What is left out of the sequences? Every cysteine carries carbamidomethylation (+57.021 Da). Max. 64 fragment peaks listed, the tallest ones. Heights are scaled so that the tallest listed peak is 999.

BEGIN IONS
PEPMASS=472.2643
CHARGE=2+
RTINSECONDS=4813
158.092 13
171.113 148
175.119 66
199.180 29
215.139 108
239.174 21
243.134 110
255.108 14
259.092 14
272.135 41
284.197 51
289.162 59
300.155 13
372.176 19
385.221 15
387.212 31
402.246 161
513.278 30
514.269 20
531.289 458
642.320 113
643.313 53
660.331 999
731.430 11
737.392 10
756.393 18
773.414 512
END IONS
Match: GLIEELNR
Reliability: very strong
Runners-up: nothing close
Calculated mass: 942.5134 Da
Precursor error: +0.6 ppm
Backbone bonds with an ion: 6 of 7
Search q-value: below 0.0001
Protein: Uncharacterized protein aq_1476 (aq_1476, O67453)
Species: Aquifex aeolicus
Residues the ladder does not order: G1-L2
Fragment matches: 158.092 -> y(1)-NH3 | 171.113 -> b(2) | 175.119 -> y(1) | 215.139 -> int IE-CO | 243.134 -> int IE | 259.092 -> int EE | 272.135 -> y(2)-NH3 | 284.197 -> b(3) | 289.162 -> y(2) | 372.176 -> int IEE | 385.221 -> y(3)-NH3 | 387.212 -> y(6)^2 | 402.246 -> y(3) | 513.278 -> y(4)-H2O | 531.289 -> y(4) | 642.320 -> y(5)-H2O | 660.331 -> y(5) | 756.393 -> y(6)-NH3 | 773.414 -> y(6)

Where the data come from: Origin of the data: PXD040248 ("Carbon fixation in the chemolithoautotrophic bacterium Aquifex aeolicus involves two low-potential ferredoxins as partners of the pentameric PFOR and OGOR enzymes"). The sample was obtained from Aquifex aeolicus. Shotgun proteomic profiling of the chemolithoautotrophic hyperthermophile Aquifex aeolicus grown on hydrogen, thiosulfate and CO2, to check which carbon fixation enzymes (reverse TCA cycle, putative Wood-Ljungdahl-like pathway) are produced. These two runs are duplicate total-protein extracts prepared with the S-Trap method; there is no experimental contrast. Sample conditions: strain: VF5; material: cells; medium: SME mineral medium with thiosulfate under H2/CO2; time: late exponential phase; extract: total protein extract (5% SDS), S-Trap digestion. The protease here was trypsin. Spectra from Q Exactive, fragmentation method HCD.